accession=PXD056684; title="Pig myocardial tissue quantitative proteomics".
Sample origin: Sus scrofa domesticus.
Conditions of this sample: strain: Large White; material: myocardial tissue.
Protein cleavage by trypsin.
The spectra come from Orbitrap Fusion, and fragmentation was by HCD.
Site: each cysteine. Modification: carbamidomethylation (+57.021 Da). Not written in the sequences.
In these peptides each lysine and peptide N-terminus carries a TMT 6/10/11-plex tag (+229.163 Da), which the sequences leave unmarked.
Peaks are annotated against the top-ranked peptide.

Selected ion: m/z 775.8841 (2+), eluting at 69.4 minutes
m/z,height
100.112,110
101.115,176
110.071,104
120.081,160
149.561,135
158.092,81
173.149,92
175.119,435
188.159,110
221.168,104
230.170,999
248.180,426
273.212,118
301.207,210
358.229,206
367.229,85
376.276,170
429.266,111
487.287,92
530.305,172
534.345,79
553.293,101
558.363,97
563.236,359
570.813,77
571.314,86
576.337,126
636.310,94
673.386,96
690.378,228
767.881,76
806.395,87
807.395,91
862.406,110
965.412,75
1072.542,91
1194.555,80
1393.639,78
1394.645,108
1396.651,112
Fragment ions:
y1 175.119
y4 563.236
y8 965.412
b1 301.207
b2 487.287
b4 673.386
y1-NH3 158.092
a1 273.212
a3 558.363
tag ion 230.170
ID: AWVSVTN[+0.9840]NCNR
Probability correct: 85%
Alternative assignments: AWVSVTNNCN[+0.9840]R (prob. 10%)
The fragments leave the site open.
Mods: deamidation on N7
Calculated mass: 1549.7510 Da
Matched intensity: 40%
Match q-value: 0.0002
Measured neutral mass: 1549.754 Da
Order not shown by the fragments: V5-N7, N8-N10